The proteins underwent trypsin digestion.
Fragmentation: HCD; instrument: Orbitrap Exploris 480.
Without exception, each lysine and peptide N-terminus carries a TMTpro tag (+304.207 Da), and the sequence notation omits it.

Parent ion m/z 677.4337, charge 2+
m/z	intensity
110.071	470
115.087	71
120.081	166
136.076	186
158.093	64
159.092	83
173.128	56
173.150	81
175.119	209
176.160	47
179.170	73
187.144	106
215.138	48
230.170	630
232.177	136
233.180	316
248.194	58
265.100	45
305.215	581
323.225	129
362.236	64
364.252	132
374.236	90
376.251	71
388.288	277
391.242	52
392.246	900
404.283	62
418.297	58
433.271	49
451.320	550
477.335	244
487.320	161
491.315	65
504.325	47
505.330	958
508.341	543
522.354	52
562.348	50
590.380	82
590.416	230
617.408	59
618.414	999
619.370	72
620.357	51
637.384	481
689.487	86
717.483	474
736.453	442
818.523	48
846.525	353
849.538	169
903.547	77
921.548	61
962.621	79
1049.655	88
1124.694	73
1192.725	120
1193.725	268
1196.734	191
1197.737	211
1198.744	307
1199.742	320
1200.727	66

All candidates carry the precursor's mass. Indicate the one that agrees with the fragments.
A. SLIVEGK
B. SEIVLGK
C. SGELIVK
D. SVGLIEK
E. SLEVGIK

Final answer: A, SLIVEGK.

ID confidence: 0.98
Fragment annotation: 451.32 y1; 508.34 y2; 637.38 y3; 736.45 y4; 849.54 y5; 962.62 y6; 392.25 b1; 505.33 b2; 618.41 b3; 717.48 b4; 846.53 b5; 903.55 b6; 491.32 y2-NH3; 619.37 y3-H2O; 620.36 y3-NH3; 487.32 b2-H2O; 364.25 a1; 477.34 a2; 590.42 a3; 689.49 a4; 305.22 intact tag